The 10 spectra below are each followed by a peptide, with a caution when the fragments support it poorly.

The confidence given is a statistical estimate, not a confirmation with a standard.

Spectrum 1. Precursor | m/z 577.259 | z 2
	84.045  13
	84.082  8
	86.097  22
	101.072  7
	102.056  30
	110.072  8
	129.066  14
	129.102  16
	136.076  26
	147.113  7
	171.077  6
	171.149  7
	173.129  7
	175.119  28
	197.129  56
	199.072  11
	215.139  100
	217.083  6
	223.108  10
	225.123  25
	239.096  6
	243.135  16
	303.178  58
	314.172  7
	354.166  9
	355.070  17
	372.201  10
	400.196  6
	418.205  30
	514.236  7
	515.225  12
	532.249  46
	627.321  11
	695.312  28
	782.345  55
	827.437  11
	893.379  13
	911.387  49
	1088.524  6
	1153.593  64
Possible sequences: {"EIESYNN[Deamidated]GAR": "very strong"}
Modifications: deamidation on N7 | Monoisotopic mass: 1152.5047 Da | Share of listed intensity explained: 70% | Stretches of unproven order: E1-I2, G8-A9
Ion assignments:
	84.045  13 = imm E-18
	84.082  8 = n/a
	86.097  22 = imm L/I
	101.072  7 = GA-28 internal
	102.056  30 = a1
	110.072  8 = n/a
	129.066  14 = GA internal
	129.102  16 = n/a
	136.076  26 = imm Y
	147.113  7 = n/a
	171.077  6 = n/a
	171.149  7 = n/a
	173.129  7 = n/a
	175.119  28 = y1
	197.129  56 = n/a
	199.072  11 = ES-18 internal
	215.139  100 = a2
	217.083  6 = ES internal
	223.108  10 = n/a
	225.123  25 = b2-18
	239.096  6 = n/a
	243.135  16 = b2
	303.178  58 = y3
	314.172  7 = n/a
	354.166  9 = b3-18
	355.070  17 = n/a
	372.201  10 = n/a
	400.196  6 = y4-18
	418.205  30 = y4
	514.236  7 = n/a
	515.225  12 = y5-17
	532.249  46 = y5
	627.321  11 = n/a
	695.312  28 = y6
	782.345  55 = y7
	827.437  11 = n/a
	893.379  13 = y8-18
	911.387  49 = y8
	1088.524  6 = n/a
	1153.593  64 = n/a

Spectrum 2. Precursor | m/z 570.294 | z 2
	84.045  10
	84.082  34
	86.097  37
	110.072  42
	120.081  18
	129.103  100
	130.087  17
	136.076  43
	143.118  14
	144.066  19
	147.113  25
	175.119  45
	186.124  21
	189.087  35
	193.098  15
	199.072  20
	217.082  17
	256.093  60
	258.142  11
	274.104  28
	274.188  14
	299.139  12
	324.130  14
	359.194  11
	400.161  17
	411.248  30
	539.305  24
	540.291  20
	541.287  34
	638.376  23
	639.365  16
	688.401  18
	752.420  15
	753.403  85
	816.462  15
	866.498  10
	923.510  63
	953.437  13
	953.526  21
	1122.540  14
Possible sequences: {"DTGLN[Deamidated]VQHVR": "moderate", "DTGLNVQ[Deamidated]HVR": "very weak"}
Ion assignments (first sequence):
	84.045  10 = imm Q-17
	84.082  34 = n/a
	86.097  37 = imm L/I
	110.072  42 = imm H
	120.081  18 = n/a
	129.103  100 = n/a
	130.087  17 = n/a
	136.076  43 = n/a
	143.118  14 = n/a
	144.066  19 = n/a
	147.113  25 = n/a
	175.119  45 = y1
	186.124  21 = n/a
	189.087  35 = a2
	193.098  15 = n/a
	199.072  20 = b2-18
	217.082  17 = b2
	256.093  60 = b3-18
	258.142  11 = n/a
	274.104  28 = b3
	274.188  14 = y2
	299.139  12 = n/a
	324.130  14 = n/a
	359.194  11 = n/a
	400.161  17 = n/a
	411.248  30 = y3
	539.305  24 = y4
	540.291  20 = n/a
	541.287  34 = n/a
	638.376  23 = y5
	639.365  16 = n/a
	688.401  18 = n/a
	752.420  15 = n/a
	753.403  85 = y6
	816.462  15 = n/a
	866.498  10 = n/a
	923.510  63 = y8
	953.437  13 = n/a
	953.526  21 = n/a
	1122.540  14 = n/a

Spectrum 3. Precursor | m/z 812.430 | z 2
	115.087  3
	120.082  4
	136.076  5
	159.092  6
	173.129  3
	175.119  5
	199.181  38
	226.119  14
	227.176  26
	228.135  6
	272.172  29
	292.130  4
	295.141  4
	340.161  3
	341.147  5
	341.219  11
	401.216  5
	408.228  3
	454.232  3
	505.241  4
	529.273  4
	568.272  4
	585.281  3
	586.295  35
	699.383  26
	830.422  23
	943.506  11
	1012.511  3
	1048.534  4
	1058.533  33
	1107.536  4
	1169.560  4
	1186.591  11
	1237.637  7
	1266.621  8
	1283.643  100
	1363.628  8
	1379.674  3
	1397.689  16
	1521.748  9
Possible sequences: {"LINPQS[Formyl]LMLGQEPR": "strong"}
Modifications: formylation on S6 | Monoisotopic mass: 1622.8450 Da | Share of listed intensity explained: 85% | Stretches of unproven order: none
Ion assignments:
	115.087  3 = n/a
	120.082  4 = n/a
	136.076  5 = n/a
	159.092  6 = n/a
	173.129  3 = n/a
	175.119  5 = y1
	199.181  38 = a2
	226.119  14 = PQ internal
	227.176  26 = b2
	228.135  6 = IN internal
	272.172  29 = y2
	292.130  4 = n/a
	295.141  4 = n/a
	340.161  3 = NPQ internal
	341.147  5 = PQS[Formyl] internal
	341.219  11 = b3
	401.216  5 = y3
	408.228  3 = n/a
	454.232  3 = PQS[Formyl]L internal
	505.241  4 = n/a
	529.273  4 = y4
	568.272  4 = n/a
	585.281  3 = y10-17^2+
	586.295  35 = y5
	699.383  26 = y6
	830.422  23 = y7
	943.506  11 = y8
	1012.511  3 = n/a
	1048.534  4 = n/a
	1058.533  33 = y9
	1107.536  4 = n/a
	1169.560  4 = y10-17
	1186.591  11 = y10
	1237.637  7 = n/a
	1266.621  8 = y11-17
	1283.643  100 = y11
	1363.628  8 = n/a
	1379.674  3 = y12-18
	1397.689  16 = y12
	1521.748  9 = n/a

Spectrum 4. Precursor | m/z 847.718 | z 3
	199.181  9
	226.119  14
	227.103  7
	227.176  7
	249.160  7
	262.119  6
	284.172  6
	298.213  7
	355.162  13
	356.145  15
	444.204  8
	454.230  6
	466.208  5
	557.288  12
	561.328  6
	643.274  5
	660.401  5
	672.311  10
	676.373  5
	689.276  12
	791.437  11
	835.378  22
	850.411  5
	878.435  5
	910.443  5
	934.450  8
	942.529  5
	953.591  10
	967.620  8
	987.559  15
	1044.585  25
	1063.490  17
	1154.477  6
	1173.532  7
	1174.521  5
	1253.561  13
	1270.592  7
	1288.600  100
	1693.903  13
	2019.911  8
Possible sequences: {"FGFNPEES[Formyl]FAVPQEVYDLC[Carbamidomethyl]HK": "weak", "[Formyl]-FGFNPEESFAVPQEVYDLC[Carbamidomethyl]HK": "very weak"}
Ion assignments (first sequence):
	199.181  9 = n/a
	226.119  14 = PQ internal
	227.103  7 = PE internal
	227.176  7 = n/a
	249.160  7 = n/a
	262.119  6 = FN internal
	284.172  6 = y2
	298.213  7 = n/a
	355.162  13 = PQE internal
	356.145  15 = PEE internal
	444.204  8 = y3
	454.230  6 = VPQE internal
	466.208  5 = b4
	557.288  12 = y4
	561.328  6 = n/a
	643.274  5 = n/a
	660.401  5 = n/a
	672.311  10 = y5
	676.373  5 = n/a
	689.276  12 = PEES[Formyl]FA internal
	791.437  11 = n/a
	835.378  22 = y6
	850.411  5 = n/a
	878.435  5 = n/a
	910.443  5 = n/a
	934.450  8 = y7
	942.529  5 = n/a
	953.591  10 = n/a
	967.620  8 = n/a
	987.559  15 = n/a
	1044.585  25 = n/a
	1063.490  17 = y8
	1154.477  6 = b10
	1173.532  7 = y9-18
	1174.521  5 = y9-17
	1253.561  13 = b11
	1270.592  7 = y10-18
	1288.600  100 = y10
	1693.903  13 = n/a
	2019.911  8 = n/a

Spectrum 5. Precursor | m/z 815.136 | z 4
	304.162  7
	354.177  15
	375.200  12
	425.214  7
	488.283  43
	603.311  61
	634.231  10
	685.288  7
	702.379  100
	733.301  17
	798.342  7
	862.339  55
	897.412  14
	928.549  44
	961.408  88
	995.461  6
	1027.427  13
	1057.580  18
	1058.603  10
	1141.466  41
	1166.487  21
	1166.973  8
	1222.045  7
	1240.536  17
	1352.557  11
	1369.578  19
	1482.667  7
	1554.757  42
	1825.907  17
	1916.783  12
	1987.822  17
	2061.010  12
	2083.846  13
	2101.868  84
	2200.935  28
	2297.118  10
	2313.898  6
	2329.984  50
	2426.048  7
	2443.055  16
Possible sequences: {"M[Oxidation]ADHYVEVPGGTNNHN[Deamidated]YANVELIVDIAER": "very weak", "M[Oxidation]ADHYVEVPGGTNN[Deamidated]HNYANVELIVDIAER": "very weak", "M[Oxidation]ADHYVEVPGGTN[Deamidated]NHNYANVELIVDIAER": "very weak", "M[Oxidation]ADHYVEVPGGTNNHNYAN[Deamidated]VELIVDIAER": "very weak"}
Ion assignments (first sequence):
	304.162  7 = y2
	354.177  15 = n/a
	375.200  12 = y3
	425.214  7 = n/a
	488.283  43 = y4
	603.311  61 = y5
	634.231  10 = b5
	685.288  7 = n/a
	702.379  100 = y6
	733.301  17 = b6
	798.342  7 = b7-64
	862.339  55 = b7
	897.412  14 = b8-64
	928.549  44 = y8
	961.408  88 = b8
	995.461  6 = n/a
	1027.427  13 = n/a
	1057.580  18 = y9
	1058.603  10 = n/a
	1141.466  41 = n/a
	1166.487  21 = n/a
	1166.973  8 = n/a
	1222.045  7 = b22^2+
	1240.536  17 = n/a
	1352.557  11 = n/a
	1369.578  19 = b13-18
	1482.667  7 = n/a
	1554.757  42 = n/a
	1825.907  17 = n/a
	1916.783  12 = b17
	1987.822  17 = b18
	2061.010  12 = n/a
	2083.846  13 = b19-18
	2101.868  84 = b19
	2200.935  28 = b20
	2297.118  10 = y21
	2313.898  6 = n/a
	2329.984  50 = b21
	2426.048  7 = b22-17
	2443.055  16 = b22

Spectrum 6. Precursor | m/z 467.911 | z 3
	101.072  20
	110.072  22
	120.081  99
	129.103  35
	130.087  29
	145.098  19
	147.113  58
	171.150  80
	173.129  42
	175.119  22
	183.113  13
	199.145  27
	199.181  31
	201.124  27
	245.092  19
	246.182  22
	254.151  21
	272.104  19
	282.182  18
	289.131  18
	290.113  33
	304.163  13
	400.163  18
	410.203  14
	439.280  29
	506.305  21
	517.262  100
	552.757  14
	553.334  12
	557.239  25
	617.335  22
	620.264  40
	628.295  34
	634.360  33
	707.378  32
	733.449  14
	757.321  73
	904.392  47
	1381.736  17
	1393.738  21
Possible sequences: {"VVVTVFHSNS[Formyl]ER": "weak", "VVVTVFHS[Formyl]NSER": "weak"}
Ion assignments (first sequence):
	101.072  20 = n/a
	110.072  22 = imm H
	120.081  99 = imm F
	129.103  35 = n/a
	130.087  29 = n/a
	145.098  19 = n/a
	147.113  58 = n/a
	171.150  80 = a2
	173.129  42 = n/a
	175.119  22 = y1
	183.113  13 = n/a
	199.145  27 = b2
	199.181  31 = n/a
	201.124  27 = n/a
	245.092  19 = n/a
	246.182  22 = n/a
	254.151  21 = n/a
	272.104  19 = n/a
	282.182  18 = n/a
	289.131  18 = n/a
	290.113  33 = n/a
	304.163  13 = y2
	400.163  18 = n/a
	410.203  14 = n/a
	439.280  29 = n/a
	506.305  21 = n/a
	517.262  100 = n/a
	552.757  14 = y9^2+
	553.334  12 = n/a
	557.239  25 = n/a
	617.335  22 = n/a
	620.264  40 = y5
	628.295  34 = n/a
	634.360  33 = n/a
	707.378  32 = n/a
	733.449  14 = n/a
	757.321  73 = y6
	904.392  47 = y7
	1381.736  17 = n/a
	1393.738  21 = n/a

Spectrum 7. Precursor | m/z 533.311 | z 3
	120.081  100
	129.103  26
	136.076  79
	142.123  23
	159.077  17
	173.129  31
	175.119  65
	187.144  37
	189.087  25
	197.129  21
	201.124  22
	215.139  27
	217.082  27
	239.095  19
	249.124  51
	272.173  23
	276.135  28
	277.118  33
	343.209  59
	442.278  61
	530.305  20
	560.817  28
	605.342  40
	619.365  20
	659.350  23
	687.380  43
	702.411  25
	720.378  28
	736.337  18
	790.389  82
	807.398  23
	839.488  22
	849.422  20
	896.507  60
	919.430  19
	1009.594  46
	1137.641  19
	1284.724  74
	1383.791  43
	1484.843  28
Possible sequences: {"LTVFQLGH[Carbamidomethyl]KTQLR": "weak", "LTVFQLGHK[Carbamidomethyl]TQLR": "very weak"}
Ion assignments (first sequence):
	120.081  100 = imm F
	129.103  26 = n/a
	136.076  79 = n/a
	142.123  23 = n/a
	159.077  17 = n/a
	173.129  31 = TV-28 internal
	175.119  65 = y1
	187.144  37 = a2
	189.087  25 = n/a
	197.129  21 = b2-18
	201.124  22 = TV internal
	215.139  27 = b2
	217.082  27 = n/a
	239.095  19 = n/a
	249.124  51 = n/a
	272.173  23 = n/a
	276.135  28 = FQ internal
	277.118  33 = n/a
	343.209  59 = n/a
	442.278  61 = n/a
	530.305  20 = n/a
	560.817  28 = y9-17^2+
	605.342  40 = n/a
	619.365  20 = n/a
	659.350  23 = n/a
	687.380  43 = n/a
	702.411  25 = n/a
	720.378  28 = n/a
	736.337  18 = n/a
	790.389  82 = n/a
	807.398  23 = n/a
	839.488  22 = y6
	849.422  20 = n/a
	896.507  60 = y7
	919.430  19 = n/a
	1009.594  46 = y8
	1137.641  19 = y9
	1284.724  74 = y10
	1383.791  43 = y11
	1484.843  28 = y12

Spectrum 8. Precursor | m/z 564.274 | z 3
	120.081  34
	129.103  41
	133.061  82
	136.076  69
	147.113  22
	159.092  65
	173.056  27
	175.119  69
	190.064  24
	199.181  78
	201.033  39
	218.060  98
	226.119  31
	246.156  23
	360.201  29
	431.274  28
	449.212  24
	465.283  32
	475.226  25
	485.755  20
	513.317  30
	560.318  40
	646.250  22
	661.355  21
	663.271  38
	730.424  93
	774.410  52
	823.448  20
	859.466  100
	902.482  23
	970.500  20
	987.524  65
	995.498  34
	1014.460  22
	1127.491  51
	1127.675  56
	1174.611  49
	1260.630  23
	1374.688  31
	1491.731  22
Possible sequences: {"GC[Carbamidomethyl]VNSWQEGLEK[Carbamidomethyl]AR": "moderate"}
Ion assignments:
	120.081  34 = n/a
	129.103  41 = n/a
	133.061  82 = n/a
	136.076  69 = n/a
	147.113  22 = n/a
	159.092  65 = imm W
	173.056  27 = n/a
	175.119  69 = y1
	190.064  24 = a2
	199.181  78 = n/a
	201.033  39 = n/a
	218.060  98 = b2
	226.119  31 = n/a
	246.156  23 = y2
	360.201  29 = n/a
	431.274  28 = y3
	449.212  24 = n/a
	465.283  32 = n/a
	475.226  25 = n/a
	485.755  20 = y8-17^2+
	513.317  30 = n/a
	560.318  40 = y4
	646.250  22 = n/a
	661.355  21 = n/a
	663.271  38 = n/a
	730.424  93 = y6
	774.410  52 = n/a
	823.448  20 = n/a
	859.466  100 = y7
	902.482  23 = n/a
	970.500  20 = y8-17
	987.524  65 = y8
	995.498  34 = n/a
	1014.460  22 = n/a
	1127.491  51 = n/a
	1127.675  56 = n/a
	1174.611  49 = n/a
	1260.630  23 = y10
	1374.688  31 = y11
	1491.731  22 = n/a

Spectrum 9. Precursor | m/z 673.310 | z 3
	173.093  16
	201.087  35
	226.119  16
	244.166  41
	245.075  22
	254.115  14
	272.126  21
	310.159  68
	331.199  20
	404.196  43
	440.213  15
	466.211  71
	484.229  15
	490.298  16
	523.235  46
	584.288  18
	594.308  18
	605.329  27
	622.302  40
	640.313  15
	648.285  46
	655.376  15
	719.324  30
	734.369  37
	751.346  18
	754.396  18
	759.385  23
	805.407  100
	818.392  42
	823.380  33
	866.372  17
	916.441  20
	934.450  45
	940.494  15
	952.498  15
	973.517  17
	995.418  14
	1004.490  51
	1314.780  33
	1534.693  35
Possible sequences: {"EK[Biotin]GVEDEAEAEDNKTK": "very weak"}
Ion assignments:
	173.093  16 = EA-28 internal
	201.087  35 = EA internal
	226.119  16 = n/a
	244.166  41 = n/a
	245.075  22 = ED internal
	254.115  14 = AEA-18 internal
	272.126  21 = AEA internal
	310.159  68 = n/a
	331.199  20 = n/a
	404.196  43 = n/a
	440.213  15 = n/a
	466.211  71 = b2-18
	484.229  15 = n/a
	490.298  16 = y4
	523.235  46 = b3-18
	584.288  18 = n/a
	594.308  18 = n/a
	605.329  27 = y5
	622.302  40 = b4-18
	640.313  15 = b4
	648.285  46 = n/a
	655.376  15 = n/a
	719.324  30 = n/a
	734.369  37 = y6
	751.346  18 = b5-18
	754.396  18 = n/a
	759.385  23 = n/a
	805.407  100 = y7
	818.392  42 = n/a
	823.380  33 = n/a
	866.372  17 = b6-18
	916.441  20 = y8-18
	934.450  45 = y8
	940.494  15 = n/a
	952.498  15 = n/a
	973.517  17 = n/a
	995.418  14 = b7-18
	1004.490  51 = n/a
	1314.780  33 = n/a
	1534.693  35 = y14

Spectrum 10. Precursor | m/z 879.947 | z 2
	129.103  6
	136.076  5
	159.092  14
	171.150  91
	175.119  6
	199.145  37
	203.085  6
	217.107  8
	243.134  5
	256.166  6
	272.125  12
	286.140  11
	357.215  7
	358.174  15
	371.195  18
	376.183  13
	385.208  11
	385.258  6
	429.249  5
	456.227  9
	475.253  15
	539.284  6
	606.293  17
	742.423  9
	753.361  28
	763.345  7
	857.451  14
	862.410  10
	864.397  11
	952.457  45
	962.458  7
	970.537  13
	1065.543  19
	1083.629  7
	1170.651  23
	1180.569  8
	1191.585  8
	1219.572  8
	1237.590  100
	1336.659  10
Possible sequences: {"MAASDISLLDAQSAPLR": "strong"}
Modifications: none | Monoisotopic mass: 1757.8982 Da | Share of listed intensity explained: 13% | Stretches of unproven order: M1-A2, A3-I6, A11-A14, P15-L16
Ion assignments:
	129.103  6 = n/a
	136.076  5 = n/a
	159.092  14 = n/a
	171.150  91 = n/a
	175.119  6 = y1
	199.145  37 = n/a
	203.085  6 = b2
	217.107  8 = n/a
	243.134  5 = n/a
	256.166  6 = n/a
	272.125  12 = n/a
	286.140  11 = n/a
	357.215  7 = n/a
	358.174  15 = n/a
	371.195  18 = n/a
	376.183  13 = n/a
	385.208  11 = n/a
	385.258  6 = y3
	429.249  5 = n/a
	456.227  9 = n/a
	475.253  15 = n/a
	539.284  6 = n/a
	606.293  17 = n/a
	742.423  9 = y7
	753.361  28 = n/a
	763.345  7 = n/a
	857.451  14 = y8
	862.410  10 = n/a
	864.397  11 = n/a
	952.457  45 = n/a
	962.458  7 = n/a
	970.537  13 = y9
	1065.543  19 = n/a
	1083.629  7 = y10
	1170.651  23 = y11
	1180.569  8 = n/a
	1191.585  8 = n/a
	1219.572  8 = n/a
	1237.590  100 = n/a
	1336.659  10 = n/a

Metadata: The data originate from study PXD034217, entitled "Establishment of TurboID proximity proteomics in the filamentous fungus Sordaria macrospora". The sample under study is from Sordaria macrospora. The protein sample was treated with trypsin for digestion. Measured on Q Exactive HF. The peak lists were processed by MaxQuant, which moves fragments of known charge to their 1+ m/z.